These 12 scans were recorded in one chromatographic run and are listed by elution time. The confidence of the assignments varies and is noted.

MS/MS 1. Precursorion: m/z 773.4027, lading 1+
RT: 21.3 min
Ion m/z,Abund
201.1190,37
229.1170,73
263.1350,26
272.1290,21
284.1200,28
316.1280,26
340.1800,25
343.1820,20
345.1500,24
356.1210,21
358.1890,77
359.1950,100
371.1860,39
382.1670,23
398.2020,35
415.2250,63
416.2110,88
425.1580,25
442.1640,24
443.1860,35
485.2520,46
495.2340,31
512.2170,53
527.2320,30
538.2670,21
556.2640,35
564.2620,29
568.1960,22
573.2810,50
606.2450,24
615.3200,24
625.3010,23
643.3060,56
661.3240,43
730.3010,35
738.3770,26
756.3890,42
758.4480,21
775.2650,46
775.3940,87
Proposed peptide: ISASGPEL, good, 85%
Calculated monoisotopic mass: 772.3967 Da; Error: -1.6 ppm; Intensity explained: 37%
Ion assignments:
359.20	b_4
416.21	b_5
358.19	y_3
415.23	y_4
573.28	y_6
756.39	precursor-NH3
201.12	b_2
398.20	b_5-H2O
495.23	b_6-H2O
284.12	GPE internal
340.18	y_3-H2O

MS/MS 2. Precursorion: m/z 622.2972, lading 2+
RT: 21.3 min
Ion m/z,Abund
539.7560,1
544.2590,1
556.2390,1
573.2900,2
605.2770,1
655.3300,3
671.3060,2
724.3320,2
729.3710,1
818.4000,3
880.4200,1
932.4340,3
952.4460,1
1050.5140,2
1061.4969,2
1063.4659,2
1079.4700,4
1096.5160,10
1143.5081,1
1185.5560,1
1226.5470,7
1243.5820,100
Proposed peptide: unknown

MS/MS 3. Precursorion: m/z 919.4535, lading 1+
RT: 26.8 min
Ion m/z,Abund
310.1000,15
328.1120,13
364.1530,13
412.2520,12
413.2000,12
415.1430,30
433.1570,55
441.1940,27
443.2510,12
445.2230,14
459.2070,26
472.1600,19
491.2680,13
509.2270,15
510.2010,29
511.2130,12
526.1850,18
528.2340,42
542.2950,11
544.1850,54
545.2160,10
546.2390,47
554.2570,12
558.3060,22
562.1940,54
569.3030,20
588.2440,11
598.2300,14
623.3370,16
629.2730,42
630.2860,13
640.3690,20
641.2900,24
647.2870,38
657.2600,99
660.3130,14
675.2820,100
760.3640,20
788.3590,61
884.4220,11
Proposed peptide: IESESEIL, fair, 75%; else LTDESEIL, speculative, 10%
Ion assignments under the best match:
675.28	b_6
657.26	b_6-H2O
788.36	b_7
433.16	ESES internal
546.24	b_5
528.23	b_5-H2O
647.29	a_6
441.19	b_4-H2O
459.21	b_4
760.36	a_7
443.25	y_4-H2O

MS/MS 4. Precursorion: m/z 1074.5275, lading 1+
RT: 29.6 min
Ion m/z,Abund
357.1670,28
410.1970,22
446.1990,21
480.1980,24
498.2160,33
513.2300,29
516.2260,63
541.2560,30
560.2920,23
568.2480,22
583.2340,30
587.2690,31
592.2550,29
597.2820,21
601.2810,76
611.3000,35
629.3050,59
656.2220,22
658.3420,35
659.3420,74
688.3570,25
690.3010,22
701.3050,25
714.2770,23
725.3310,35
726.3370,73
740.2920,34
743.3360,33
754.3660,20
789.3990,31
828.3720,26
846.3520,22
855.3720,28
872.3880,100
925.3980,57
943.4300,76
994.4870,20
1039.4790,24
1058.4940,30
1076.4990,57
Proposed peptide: GEVTEINEAL, firm, 98%
Calculated monoisotopic mass: 1073.5241 Da; Error: -3.6 ppm; Intensity explained: 44%
Ion assignments:
872.39	b_8
943.43	b_9
726.34	b_7-NH3
516.23	b_5
629.31	b_6
925.40	b_9-H2O
725.33	b_7-H2O
611.30	b_6-H2O
498.22	b_5-H2O
743.34	b_7
789.40	y_7
855.37	b_8-NH3
688.36	y_6

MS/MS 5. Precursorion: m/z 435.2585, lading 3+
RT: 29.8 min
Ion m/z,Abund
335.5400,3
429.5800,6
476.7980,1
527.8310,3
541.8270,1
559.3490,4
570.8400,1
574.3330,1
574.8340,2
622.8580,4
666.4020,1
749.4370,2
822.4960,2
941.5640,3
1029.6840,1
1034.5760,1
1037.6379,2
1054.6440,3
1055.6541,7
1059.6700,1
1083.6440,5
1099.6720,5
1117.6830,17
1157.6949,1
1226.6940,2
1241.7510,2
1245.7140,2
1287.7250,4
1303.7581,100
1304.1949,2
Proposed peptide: RLERKRFLW, good, 90%
Calculated monoisotopic mass: 1302.7673 Da; Error: -10.4 ppm; Intensity explained: 64%
Ion assignments:
1303.76	precursor
429.58	precursor-NH3³⁺
1099.67	b_8
749.44	y_5
822.50	b_6-NH3
574.83	y_8²⁺ isotope
666.40	b_5-NH3
1034.58	y_7
574.33	y_8²⁺
541.83	b_8-NH3²⁺

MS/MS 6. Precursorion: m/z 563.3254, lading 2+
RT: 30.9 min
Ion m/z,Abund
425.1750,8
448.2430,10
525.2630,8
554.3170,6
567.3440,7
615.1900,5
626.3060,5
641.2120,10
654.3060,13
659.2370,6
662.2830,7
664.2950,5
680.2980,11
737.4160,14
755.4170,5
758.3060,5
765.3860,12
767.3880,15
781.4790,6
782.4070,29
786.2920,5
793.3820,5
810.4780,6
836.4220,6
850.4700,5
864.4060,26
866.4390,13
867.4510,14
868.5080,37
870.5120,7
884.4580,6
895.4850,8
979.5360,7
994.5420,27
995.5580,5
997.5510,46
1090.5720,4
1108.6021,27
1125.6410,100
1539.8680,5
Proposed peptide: none found

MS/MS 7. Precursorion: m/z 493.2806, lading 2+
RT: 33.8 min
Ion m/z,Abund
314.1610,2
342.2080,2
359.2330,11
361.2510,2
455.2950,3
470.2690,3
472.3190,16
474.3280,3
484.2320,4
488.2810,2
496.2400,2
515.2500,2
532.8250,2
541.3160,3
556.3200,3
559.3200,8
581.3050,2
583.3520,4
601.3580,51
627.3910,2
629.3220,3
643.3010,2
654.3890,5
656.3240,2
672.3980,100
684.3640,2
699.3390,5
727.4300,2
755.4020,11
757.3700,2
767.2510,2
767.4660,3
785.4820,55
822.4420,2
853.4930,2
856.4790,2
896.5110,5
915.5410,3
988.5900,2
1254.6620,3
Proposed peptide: AEIAEIARL, good, 95%
Calculated monoisotopic mass: 984.5604 Da; Error: -13.9 ppm; Intensity explained: 78%
Ion assignments:
672.40	y_6
785.48	y_7
601.36	y_5
472.32	y_4
359.23	y_3
896.51	y_8-H2O
654.39	y_6-H2O
583.35	y_5-H2O
767.47	y_7-H2O
470.27	EIAR internal
455.30	y_4-NH3
314.16	b_3
342.21	y_3-NH3
496.24	b_5-H2O

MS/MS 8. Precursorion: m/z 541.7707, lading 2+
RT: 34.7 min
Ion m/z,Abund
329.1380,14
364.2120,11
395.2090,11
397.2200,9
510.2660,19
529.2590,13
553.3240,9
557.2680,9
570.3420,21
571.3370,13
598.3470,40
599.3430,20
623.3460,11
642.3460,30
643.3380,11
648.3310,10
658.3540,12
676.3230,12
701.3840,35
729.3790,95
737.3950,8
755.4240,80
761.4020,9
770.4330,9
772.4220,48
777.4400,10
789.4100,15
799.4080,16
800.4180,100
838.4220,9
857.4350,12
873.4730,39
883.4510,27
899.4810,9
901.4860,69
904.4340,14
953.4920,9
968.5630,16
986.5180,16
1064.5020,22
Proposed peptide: no confident match

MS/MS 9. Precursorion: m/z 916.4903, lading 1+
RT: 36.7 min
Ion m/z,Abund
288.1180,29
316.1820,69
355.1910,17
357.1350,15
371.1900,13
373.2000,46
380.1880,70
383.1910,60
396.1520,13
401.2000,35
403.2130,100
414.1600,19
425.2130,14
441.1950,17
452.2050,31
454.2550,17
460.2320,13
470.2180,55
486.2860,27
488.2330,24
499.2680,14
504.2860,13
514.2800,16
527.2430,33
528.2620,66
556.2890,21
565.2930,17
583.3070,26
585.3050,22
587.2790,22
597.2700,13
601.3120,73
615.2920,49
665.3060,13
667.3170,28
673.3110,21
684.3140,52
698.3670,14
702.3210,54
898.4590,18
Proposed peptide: AESIISPSL, good, 95%
Calculated monoisotopic mass: 915.4913 Da; Error: -9.0 ppm; Intensity explained: 39%
Ion assignments:
403.21	y_4
601.31	b_6
316.18	y_3
383.19	b_4-H2O
373.20	a_4
401.20	b_4
288.12	b_3
486.29	a_5
583.31	b_6-H2O
514.28	b_5
698.37	b_7

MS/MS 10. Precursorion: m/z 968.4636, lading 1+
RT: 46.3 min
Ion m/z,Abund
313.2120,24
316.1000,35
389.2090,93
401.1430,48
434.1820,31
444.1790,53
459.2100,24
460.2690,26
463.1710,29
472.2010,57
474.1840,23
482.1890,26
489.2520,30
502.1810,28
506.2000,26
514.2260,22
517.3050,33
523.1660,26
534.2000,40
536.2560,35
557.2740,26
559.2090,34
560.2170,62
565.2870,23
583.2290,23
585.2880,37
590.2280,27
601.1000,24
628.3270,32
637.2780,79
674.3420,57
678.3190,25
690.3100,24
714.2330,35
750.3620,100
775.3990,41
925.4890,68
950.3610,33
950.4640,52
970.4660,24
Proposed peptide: FAIGVGEEF, good, 90%
Calculated monoisotopic mass: 967.4651 Da; Error: -9.1 ppm; Intensity explained: 27%
Ion assignments:
750.36	y_7
389.21	b_4
637.28	y_6
674.34	b_7
950.46	precursor-H2O
463.17	y_4-H2O

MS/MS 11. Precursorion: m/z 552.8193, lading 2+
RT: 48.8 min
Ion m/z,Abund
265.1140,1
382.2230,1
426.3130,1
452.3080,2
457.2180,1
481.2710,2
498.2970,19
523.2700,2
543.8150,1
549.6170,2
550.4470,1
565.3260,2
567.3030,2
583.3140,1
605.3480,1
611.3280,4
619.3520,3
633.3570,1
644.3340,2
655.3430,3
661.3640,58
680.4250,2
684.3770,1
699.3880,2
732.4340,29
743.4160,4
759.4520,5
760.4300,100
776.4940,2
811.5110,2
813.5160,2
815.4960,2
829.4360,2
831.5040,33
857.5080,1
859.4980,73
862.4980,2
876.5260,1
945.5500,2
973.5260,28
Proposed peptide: RLLDYVVNI, good, 85%
Calculated monoisotopic mass: 1103.6339 Da; Error: -8.9 ppm; Intensity explained: 87%
Ion assignments:
760.43	b_6
859.50	b_7
661.36	b_5
831.50	a_7
732.43	a_6
973.53	b_8
498.30	b_4
743.42	b_6-NH3
481.27	b_4-NH3
945.55	a_8
644.33	b_5-NH3
543.82	precursor-H2O²⁺

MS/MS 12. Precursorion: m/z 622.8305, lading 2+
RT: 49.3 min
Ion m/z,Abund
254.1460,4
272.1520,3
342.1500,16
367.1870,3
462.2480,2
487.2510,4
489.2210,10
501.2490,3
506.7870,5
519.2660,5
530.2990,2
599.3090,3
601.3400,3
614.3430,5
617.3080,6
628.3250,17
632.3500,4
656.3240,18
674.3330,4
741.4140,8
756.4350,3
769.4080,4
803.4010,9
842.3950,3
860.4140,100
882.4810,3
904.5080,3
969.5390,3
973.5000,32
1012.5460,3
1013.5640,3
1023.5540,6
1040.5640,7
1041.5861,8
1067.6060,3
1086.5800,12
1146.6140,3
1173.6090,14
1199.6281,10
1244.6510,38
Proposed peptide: ASLIGWKFHW, firm, 99%
Calculated monoisotopic mass: 1243.6502 Da; Error: -3.0 ppm; Intensity explained: 70%
Ion assignments:
860.41	y_6
1244.65	precursor
973.50	y_7
342.15	y_2
1173.61	y_9
1086.58	y_8
489.22	y_3
803.40	y_5
1040.56	b_9
1023.55	b_9-NH3
617.31	y_4
519.27	GWKF internal
487.25	y_7²⁺
254.15	b_3-H2O
756.44	b_7
272.15	b_3
599.31	y_4-H2O
462.25	WKF internal

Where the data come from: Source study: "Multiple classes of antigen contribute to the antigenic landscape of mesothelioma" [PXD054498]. Origin (species): Homo sapiens. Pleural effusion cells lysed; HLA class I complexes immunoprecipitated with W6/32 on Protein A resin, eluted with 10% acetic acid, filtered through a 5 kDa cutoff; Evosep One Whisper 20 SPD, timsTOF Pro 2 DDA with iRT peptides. Sample details: material: pleural effusion cells; clinical group: epithelioid malignant pleural mesothelioma; extract: HLA class I peptides (W6/32 immunoprecipitation). The samples were not digested with a protease. Instrument used: Bruker Daltonics timsTOF series.